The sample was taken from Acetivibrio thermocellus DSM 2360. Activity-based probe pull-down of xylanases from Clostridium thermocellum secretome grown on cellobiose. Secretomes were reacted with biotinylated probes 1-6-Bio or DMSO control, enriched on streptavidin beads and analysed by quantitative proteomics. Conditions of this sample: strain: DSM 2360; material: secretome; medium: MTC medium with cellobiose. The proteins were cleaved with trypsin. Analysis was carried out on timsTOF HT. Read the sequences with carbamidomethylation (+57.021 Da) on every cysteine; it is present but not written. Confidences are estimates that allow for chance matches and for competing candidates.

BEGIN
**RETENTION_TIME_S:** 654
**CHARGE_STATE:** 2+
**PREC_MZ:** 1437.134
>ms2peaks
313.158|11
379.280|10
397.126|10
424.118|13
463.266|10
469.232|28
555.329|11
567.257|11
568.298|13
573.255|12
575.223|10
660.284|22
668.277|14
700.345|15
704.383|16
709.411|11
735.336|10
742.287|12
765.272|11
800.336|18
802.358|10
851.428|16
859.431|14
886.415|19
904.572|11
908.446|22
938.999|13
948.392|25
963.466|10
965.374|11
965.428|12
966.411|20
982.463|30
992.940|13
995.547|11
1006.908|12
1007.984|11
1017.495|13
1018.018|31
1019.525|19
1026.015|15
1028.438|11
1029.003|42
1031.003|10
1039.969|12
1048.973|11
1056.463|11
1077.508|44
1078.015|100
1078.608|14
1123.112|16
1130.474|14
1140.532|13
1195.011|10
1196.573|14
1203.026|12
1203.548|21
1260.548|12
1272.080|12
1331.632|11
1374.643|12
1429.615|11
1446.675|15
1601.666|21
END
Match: NTSDIESAFGDGAYATAFM(ox)GPWVISSY 0.90
Mods: oxidation on M19
Chemical formula: C129H181N29O44S
Calculated mass: 2872.2538 Da
Matched intensity: 16%
Bond coverage: 7 of 26
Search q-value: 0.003
Protein match: Extracellular solute-binding protein family 1 (Cthe_1020, A3DE73)
Protein positions: 275-301
Termini: one end was not made by the enzyme
Order taken from the database: N1-E6, S7-F9, G10-A15, T16-M19, P21-W22, I24-Y27
Annotation: 469.232 is y4; 568.298 is y5; 660.284 is b6; 800.336 is b8-H2O; 851.428 is y7; 908.446 is y8; 948.392 is b9-NH3; 965.428 is b9; 1374.643 is y12